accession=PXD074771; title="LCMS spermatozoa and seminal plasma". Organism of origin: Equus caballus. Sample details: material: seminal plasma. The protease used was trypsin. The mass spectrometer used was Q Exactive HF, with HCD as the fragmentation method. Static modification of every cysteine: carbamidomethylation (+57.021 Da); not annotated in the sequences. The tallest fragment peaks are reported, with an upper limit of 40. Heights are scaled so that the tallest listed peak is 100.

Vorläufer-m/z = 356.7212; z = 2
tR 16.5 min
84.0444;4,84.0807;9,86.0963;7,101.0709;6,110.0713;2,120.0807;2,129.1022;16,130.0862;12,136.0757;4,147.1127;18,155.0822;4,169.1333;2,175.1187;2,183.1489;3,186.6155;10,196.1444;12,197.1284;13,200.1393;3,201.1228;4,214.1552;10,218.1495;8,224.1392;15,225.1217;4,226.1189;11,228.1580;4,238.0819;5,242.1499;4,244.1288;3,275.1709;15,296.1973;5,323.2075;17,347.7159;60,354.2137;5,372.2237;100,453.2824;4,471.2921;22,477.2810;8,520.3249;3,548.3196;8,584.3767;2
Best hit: QLVPGAK
Confidence: high, 99%
Next best: none
Molecular formula: C32H57N9O9
Calculated mass: 711.4279 Da
Mass error: -0.1 ppm
Backbone bonds with an ion: 6 of 6
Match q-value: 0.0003
Taxon: Equus caballus
Precursor neutral mass: 711.428 Da
Residues whose order the peaks leave open: none
Peak assignments:
372.2237: y4
347.7159: precursor-H2O++
471.2921: y5
147.1127: y1
323.2075: b3-H2O
129.1022: y1-H2O
275.1709: y3
224.1392: b2-H2O
197.1284: int VP
130.0862: y1-NH3
226.1189: int PGA
186.6155: y4++
214.1552: a2
84.0807: imm(K-NH3)
548.3196: b6-H2O
218.1495: y2
477.2810: b5-H2O
86.0963: imm(L/I)
101.0709: a1
354.2137: y4-H2O
225.1217: b2-NH3
84.0444: imm(Q-NH3)
242.1499: b2
201.1228: y2-NH3
155.0822: int PG
200.1393: y2-H2O
584.3767: y6
169.1333: int VP-CO